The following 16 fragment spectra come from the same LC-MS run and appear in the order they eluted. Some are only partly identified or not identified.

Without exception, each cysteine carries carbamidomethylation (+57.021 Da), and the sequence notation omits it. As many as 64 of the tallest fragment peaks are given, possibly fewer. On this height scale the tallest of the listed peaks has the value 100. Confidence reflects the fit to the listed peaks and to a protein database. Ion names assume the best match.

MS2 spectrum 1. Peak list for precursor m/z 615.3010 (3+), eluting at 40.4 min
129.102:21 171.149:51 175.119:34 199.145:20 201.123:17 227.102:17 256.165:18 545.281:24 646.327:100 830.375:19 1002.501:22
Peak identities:
| m/z | ion |
|---|---|
| 175.119 | y1 |
| 545.281 | y5 |
| 646.327 | y6 |
| 199.145 | b2 |
| 256.165 | b3 |
| 171.149 | a2 |
| 227.102 | int(PE) |
Peptide candidates:
* VVGVDPESGDEITAQNGR with an M+1 precursor | 90%
Theoretical neutral mass: 1841.8755 Da
Stretches of unproven order: V4-I12, A14-G17

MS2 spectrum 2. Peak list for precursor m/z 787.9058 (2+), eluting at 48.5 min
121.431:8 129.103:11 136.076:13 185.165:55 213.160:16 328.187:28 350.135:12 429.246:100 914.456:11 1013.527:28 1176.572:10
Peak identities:
| m/z | ion |
|---|---|
| 429.246 | y4 |
| 914.456 | y8 |
| 1013.527 | y9 |
| 213.160 | b2 |
| 328.187 | b3 |
| 129.103 | y1-H2O |
| 185.165 | a2 |
| 350.135 | int(DAY) |
| 136.076 | immonium Y |
Peptide candidates:
* LVDAYVEEQVPNAK | 90%
Theoretical neutral mass: 1573.7988 Da
Stretches of unproven order: L1-V2, A4-Y5, E7-V10, P11-K14

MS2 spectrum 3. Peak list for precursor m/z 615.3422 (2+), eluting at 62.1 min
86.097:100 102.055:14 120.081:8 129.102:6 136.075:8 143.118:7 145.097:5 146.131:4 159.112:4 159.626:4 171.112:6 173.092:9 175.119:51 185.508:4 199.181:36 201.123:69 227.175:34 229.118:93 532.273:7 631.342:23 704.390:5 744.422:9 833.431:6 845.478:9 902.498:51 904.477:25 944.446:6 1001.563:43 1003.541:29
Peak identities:
| m/z | ion |
|---|---|
| 175.119 | y1 |
| 532.273 | y4 |
| 631.342 | y5 |
| 744.422 | y6 |
| 845.478 | y7 |
| 902.498 | y8 |
| 1001.563 | y9 |
| 229.118 | b2 |
| 201.123 | a2 |
| 86.097 | immonium L/I |
| 102.055 | immonium E |
Peptide candidates:
* VEVGTIVQ[Deamidated]LDR | 95%
Theoretical neutral mass: 1228.6663 Da
Stretches of unproven order: V1-E2, Q8-D10

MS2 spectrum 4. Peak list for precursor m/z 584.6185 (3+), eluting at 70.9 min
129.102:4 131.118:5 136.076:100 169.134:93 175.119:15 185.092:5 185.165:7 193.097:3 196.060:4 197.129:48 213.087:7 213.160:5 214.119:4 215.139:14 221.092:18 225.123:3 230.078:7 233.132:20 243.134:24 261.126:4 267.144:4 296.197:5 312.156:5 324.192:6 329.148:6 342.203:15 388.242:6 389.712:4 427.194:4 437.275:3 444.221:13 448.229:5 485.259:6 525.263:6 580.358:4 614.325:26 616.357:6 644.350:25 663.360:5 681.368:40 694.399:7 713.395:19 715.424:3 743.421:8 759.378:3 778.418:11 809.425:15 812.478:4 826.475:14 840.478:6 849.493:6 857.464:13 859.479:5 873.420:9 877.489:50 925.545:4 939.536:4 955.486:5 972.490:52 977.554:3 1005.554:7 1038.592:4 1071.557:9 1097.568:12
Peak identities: none
Peptide candidates: no reliable match

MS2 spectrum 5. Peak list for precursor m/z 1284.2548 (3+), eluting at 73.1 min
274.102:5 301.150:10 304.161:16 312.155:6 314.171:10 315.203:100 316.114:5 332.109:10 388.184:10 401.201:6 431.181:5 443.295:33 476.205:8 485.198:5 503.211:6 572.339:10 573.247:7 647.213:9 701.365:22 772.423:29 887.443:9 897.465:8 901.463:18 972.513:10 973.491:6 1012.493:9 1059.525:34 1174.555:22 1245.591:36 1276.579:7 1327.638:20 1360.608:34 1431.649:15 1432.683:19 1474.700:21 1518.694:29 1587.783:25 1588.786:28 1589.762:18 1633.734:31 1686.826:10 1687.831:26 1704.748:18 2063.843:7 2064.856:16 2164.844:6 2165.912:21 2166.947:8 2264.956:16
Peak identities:
| m/z | ion |
|---|---|
| 315.203 | y3 |
| 443.295 | y4 |
| 572.339 | y5 |
| 772.423 | y7 |
| 901.463 | y8 |
| 972.513 | y9 |
| 1059.525 | y10 |
| 1174.555 | y11 |
| 1245.591 | y12 |
| 1360.608 | y13 |
| 1431.649 | y14 |
| 1518.694 | y15 |
| 1633.734 | y16 |
| 1704.748 | y17 |
| 2063.843 | y20 |
| 314.171 | b3 |
| 401.201 | b4 |
| 573.247 | b6 |
| 897.465 | b9 |
| 1012.493 | b10 |
| 1327.638 | b13 |
| 1474.700 | b14 |
| 1587.783 | b15 |
| 1686.826 | b16 |
| 274.102 | int(ADS) |
| 301.150 | int(N[Deamidated]GK) |
| 312.155 | int(PVD) |
| 316.114 | int(DEA) |
| 332.109 | int(TDD) |
| 388.184 | int(SN[Deamidated]GK) |
| 1588.786 | b15 isotope |
| 2064.856 | y20 isotope |
Peptide candidates:
* VVDSN[Deamidated]GKPVDLSDFIVTDDEADSADADSAEAEEKPAK | 95%
Theoretical neutral mass: 3849.7440 Da
Stretches of unproven order: V1-D3, N5-G6, K7-V9, L11-D13, D18-E20, A31-E32, P35-K37

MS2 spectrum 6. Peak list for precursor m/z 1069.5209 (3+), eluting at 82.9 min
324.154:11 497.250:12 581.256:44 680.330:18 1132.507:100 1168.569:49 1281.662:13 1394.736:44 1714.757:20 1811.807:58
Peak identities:
| m/z | ion |
|---|---|
| 1132.507 | y10 |
| 680.330 | y12 2+ |
| 1714.757 | y15 |
| 1811.807 | y16 |
| 497.250 | b4 |
| 1168.569 | b11 |
| 1281.662 | b12 |
| 1394.736 | b13 |
| 324.154 | int(PPE) |
| 581.256 | int(PPEEQ) |
Peptide candidates:
* M[Oxidation]IHVDLGSVEAILPPEEQVPGEEYTHGSR with an M+1 precursor | 90%
Theoretical neutral mass: 3204.5397 Da
Stretches of unproven order: M1-V4, D5-A11, P15-E17, Q18-V19, P20-R29

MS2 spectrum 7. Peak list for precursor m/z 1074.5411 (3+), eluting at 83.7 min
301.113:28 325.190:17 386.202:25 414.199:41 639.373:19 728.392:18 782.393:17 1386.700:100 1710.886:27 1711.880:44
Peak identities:
| m/z | ion |
|---|---|
| 1386.700 | y12 |
| 1710.886 | y15 |
| 301.113 | b4 |
| 414.199 | b5 |
| 386.202 | a5 |
| 639.373 | int(PIIVTD) |
| 1711.880 | y15 isotope |
Peptide candidates:
* DGAGLVDDEPIIVTDPNLPPVALTEEHHEK with an M+1 precursor | 55%
* something unlisted | 45%

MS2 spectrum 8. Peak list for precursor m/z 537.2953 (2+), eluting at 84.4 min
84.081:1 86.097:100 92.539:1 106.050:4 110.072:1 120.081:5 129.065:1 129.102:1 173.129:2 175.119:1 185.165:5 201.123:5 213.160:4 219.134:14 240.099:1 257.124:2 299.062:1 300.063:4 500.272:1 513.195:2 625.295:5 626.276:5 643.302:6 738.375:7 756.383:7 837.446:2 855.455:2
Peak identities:
| m/z | ion |
|---|---|
| 106.050 | y1 |
| 219.134 | y2 |
| 257.124 | b2 |
| 643.302 | b6 |
| 756.383 | b7 |
| 855.455 | b8 |
| 201.123 | y2-H2O |
| 240.099 | b2-NH3 |
| 513.195 | b5-NH3 |
| 625.295 | b6-H2O |
| 626.276 | b6-NH3 |
| 738.375 | b7-H2O |
| 837.446 | b8-H2O |
| 185.165 | int(LV-CO) |
| 213.160 | int(LV) |
| 86.097 | immonium L/I |
Peptide candidates:
* QQTN[Deamidated]GLLVLS | 95%
Theoretical neutral mass: 1072.5764 Da
Stretches of unproven order: T3-L6

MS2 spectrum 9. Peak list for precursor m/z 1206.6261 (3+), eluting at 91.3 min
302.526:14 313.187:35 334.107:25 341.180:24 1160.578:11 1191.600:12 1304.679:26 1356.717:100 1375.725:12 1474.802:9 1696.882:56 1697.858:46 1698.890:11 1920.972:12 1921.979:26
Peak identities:
| m/z | ion |
|---|---|
| 1160.578 | y11 |
| 1356.717 | y13 |
| 1696.882 | y17 |
| 1191.600 | b12 |
| 1304.679 | b13 |
| 1375.725 | b14 |
| 1474.802 | b15 |
| 1920.972 | b19 |
| 313.187 | int(AIQ) |
| 334.107 | int(M[Oxidation]EG) |
| 341.180 | int(PSGV) |
| 1921.979 | b19 isotope |
Peptide candidates:
* VLTAGESHGPELIAVM[Oxidation]EGLPSGVPVSSEAIQADLAR with an M+1 precursor | 60%
* something unlisted | 40%

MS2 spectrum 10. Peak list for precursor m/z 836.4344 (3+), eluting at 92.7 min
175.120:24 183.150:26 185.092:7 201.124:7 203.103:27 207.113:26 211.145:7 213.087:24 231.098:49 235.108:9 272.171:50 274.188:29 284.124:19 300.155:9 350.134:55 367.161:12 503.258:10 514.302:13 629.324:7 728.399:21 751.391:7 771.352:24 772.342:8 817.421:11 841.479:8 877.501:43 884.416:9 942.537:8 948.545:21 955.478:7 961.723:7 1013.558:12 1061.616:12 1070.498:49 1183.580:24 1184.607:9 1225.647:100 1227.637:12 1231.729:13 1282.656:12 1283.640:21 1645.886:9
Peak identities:
| m/z | ion |
|---|---|
| 175.120 | y1 |
| 272.171 | y2 |
| 514.302 | y4 |
| 629.324 | y5 |
| 728.399 | y6 |
| 841.479 | y7 |
| 942.537 | y8 |
| 1013.558 | y9 |
| 1225.647 | y11 |
| 771.352 | b7 |
| 884.416 | b8 |
| 955.478 | b9 |
| 1070.498 | b10 |
| 1183.580 | b11 |
| 1282.656 | b12 |
| 185.092 | int(PD-CO) |
| 213.087 | int(PD) |
| 284.124 | int(PDA) |
| 300.155 | int(IAD) |
Peptide candidates:
* FTQHN[Deamidated]AAIADLVPDATIVDLEPR | 50%
* FTQ[Deamidated]HNAAIADLVPDATIVDLEPR | 45%
Localization is not certain.

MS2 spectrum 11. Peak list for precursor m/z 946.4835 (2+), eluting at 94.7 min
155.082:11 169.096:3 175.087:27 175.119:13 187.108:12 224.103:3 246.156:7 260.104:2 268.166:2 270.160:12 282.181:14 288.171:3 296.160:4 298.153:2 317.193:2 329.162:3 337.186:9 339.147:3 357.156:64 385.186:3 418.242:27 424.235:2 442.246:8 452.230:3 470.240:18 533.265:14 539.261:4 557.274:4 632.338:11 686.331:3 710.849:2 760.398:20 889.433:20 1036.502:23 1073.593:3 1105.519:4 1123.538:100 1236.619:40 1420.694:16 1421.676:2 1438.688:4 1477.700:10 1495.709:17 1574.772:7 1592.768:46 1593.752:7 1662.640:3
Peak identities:
| m/z | ion |
|---|---|
| 175.119 | y1 |
| 246.156 | y2 |
| 317.193 | y3 |
| 418.242 | y4 |
| 533.265 | y5 |
| 632.338 | y6 |
| 760.398 | y7 |
| 889.433 | y8 |
| 1036.502 | y9 |
| 1123.538 | y10 |
| 1236.619 | y11 |
| 1438.688 | y12 |
| 1495.709 | y13 |
| 1592.768 | y14 |
| 187.108 | b2 |
| 1105.519 | y10-H2O |
| 1420.694 | y12-H2O |
| 1421.676 | y12-NH3 |
| 710.849 | y12-H2O 2+ |
| 1477.700 | y13-H2O |
| 1574.772 | y14-H2O |
| 169.096 | b2-H2O |
| 282.181 | b3-H2O |
| 155.082 | int(PG) |
| 260.104 | int(GW[Oxidation]) |
| 268.166 | int(IPG) |
| 357.156 | int(PGW[Oxidation]) |
| 470.240 | int(IPGW[Oxidation]) |
| 557.274 | int(PGW[Oxidation]IS) |
Peptide candidates:
* VSIPGW[Oxidation]ISFEQVDTAAR | 90%
Theoretical neutral mass: 1890.9476 Da
Stretches of unproven order: V1-S2

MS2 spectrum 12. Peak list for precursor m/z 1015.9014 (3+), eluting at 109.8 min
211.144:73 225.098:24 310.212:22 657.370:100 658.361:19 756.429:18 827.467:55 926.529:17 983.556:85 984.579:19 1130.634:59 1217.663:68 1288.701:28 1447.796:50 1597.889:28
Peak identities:
| m/z | ion |
|---|---|
| 657.370 | y6 |
| 756.429 | y7 |
| 827.467 | y8 |
| 926.529 | y9 |
| 983.556 | y10 |
| 1130.634 | y11 |
| 1217.663 | y12 |
| 1288.701 | y13 |
| 1597.889 | y16 |
| 225.098 | b2 |
| 1447.796 | b15 |
| 211.144 | int(LP) |
| 310.212 | int(PLV) |
Peptide candidates:
* HSTGGVGDKITLPLAPLVASFGVAVPQLSGR with an M+1 precursor | 90%
Theoretical neutral mass: 3043.6819 Da
Stretches of unproven order: H1-S2, T3-A15, P16-V18, P26-R31

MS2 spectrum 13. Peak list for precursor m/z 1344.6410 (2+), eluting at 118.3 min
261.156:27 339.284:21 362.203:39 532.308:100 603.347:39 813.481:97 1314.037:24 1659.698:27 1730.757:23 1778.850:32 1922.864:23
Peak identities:
| m/z | ion |
|---|---|
| 261.156 | y2 |
| 362.203 | y3 |
| 532.308 | y5 |
| 603.347 | y6 |
| 813.481 | y8 |
| 1778.850 | y16 |
Peptide candidates:
* EFFGTSQLSQFMDQNN[Deamidated]PLAGLTNK | 35%
* EFFGTSQLSQFMDQN[Deamidated]NPLAGLTNK | 30%
* EFFGTSQLSQ[Deamidated]FMDQNNPLAGLTNK | 10%
* EFFGTSQLSQFMDQNNPLAGLTNK with an M+1 precursor | 10%
* something unlisted | 15%
The extra dalton could be deamidation or an isotope peak.

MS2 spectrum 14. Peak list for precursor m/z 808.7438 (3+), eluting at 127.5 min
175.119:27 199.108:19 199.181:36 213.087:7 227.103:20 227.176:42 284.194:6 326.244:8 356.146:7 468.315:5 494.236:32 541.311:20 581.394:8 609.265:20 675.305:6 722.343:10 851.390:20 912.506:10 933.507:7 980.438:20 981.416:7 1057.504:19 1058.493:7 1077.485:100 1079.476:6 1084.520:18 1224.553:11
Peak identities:
| m/z | ion |
|---|---|
| 175.119 | y1 |
| 494.236 | y4 |
| 609.265 | y5 |
| 722.343 | y6 |
| 851.390 | y7 |
| 980.438 | y8 |
| 1077.485 | y9 |
| 1224.553 | y10 |
| 227.176 | b2 |
| 199.181 | a2 |
| 199.108 | int(PE-CO) |
| 227.103 | int(PE) |
| 356.146 | int(PEE) |
Peptide candidates:
* LLLAALDSELSAFPEELDGFDR with an M+3 precursor | 90%
Theoretical neutral mass: 2420.2111 Da
Stretches of unproven order: L3-A12, G19-D21

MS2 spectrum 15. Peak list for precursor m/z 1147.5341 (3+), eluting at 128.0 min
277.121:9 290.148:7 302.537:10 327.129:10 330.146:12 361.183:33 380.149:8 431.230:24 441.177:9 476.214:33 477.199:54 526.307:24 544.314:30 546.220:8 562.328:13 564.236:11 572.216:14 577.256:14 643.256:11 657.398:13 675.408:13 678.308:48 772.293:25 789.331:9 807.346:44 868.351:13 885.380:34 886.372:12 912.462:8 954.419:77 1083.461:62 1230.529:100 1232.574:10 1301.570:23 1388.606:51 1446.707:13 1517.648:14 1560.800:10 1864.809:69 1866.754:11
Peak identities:
| m/z | ion |
|---|---|
| 290.148 | y2 |
| 361.183 | y3 |
| 476.214 | y4 |
| 577.256 | y5 |
| 678.308 | y6 |
| 807.346 | y7 |
| 954.419 | y8 |
| 1083.461 | y9 |
| 1230.529 | y10 |
| 1301.570 | y11 |
| 1388.606 | y12 |
| 1517.648 | y13 |
| 1864.809 | y16 |
| 562.328 | b5 |
| 675.408 | b6 |
| 789.331 | y7-H2O |
| 544.314 | b5-H2O |
| 657.398 | b6-H2O |
| 277.121 | int(FE) |
| 327.129 | int(PDN) |
| 380.149 | int(SYE) |
| 441.177 | int(PDNN) |
| 477.199 | int(PSYE) |
| 564.236 | int(PSYES) |
Peptide candidates:
* TLLSFLPDNNM[Oxidation]AELPSYESAFEFETTDADR with an M+1 precursor | 90%
Theoretical neutral mass: 3438.5449 Da
Stretches of unproven order: T1-F5, P7-L14, P15-Y17, D29-R30

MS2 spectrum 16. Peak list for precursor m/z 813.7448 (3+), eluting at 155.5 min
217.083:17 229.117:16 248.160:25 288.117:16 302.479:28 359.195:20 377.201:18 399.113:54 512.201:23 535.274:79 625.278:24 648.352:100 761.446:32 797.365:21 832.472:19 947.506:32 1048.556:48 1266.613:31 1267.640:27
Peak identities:
| m/z | ion |
|---|---|
| 248.160 | y2 |
| 377.201 | y3 |
| 535.274 | y5 |
| 648.352 | y6 |
| 761.446 | y7 |
| 832.472 | y8 |
| 947.506 | y9 |
| 1048.556 | y10 |
| 359.195 | y3-H2O |
| 399.113 | b4-H2O |
| 512.201 | b5-H2O |
| 625.278 | b6-H2O |
| 797.365 | b8-H2O |
| 217.083 | int(TD) |
| 229.117 | int(DL) |
| 288.117 | int(TDA) |
Peptide candidates:
* EGDDLLATLEVSM[Oxidation]TDAILGTETK with an M+1 precursor | 90%
Theoretical neutral mass: 2437.1782 Da
Stretches of unproven order: E1-M13, G19-T20, T22-K23

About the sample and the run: The sample was obtained from Microbacterium sp. Recorded for this sample: strain: HG3. The digest was prepared with trypsin. Spectrometer: Q Exactive HF.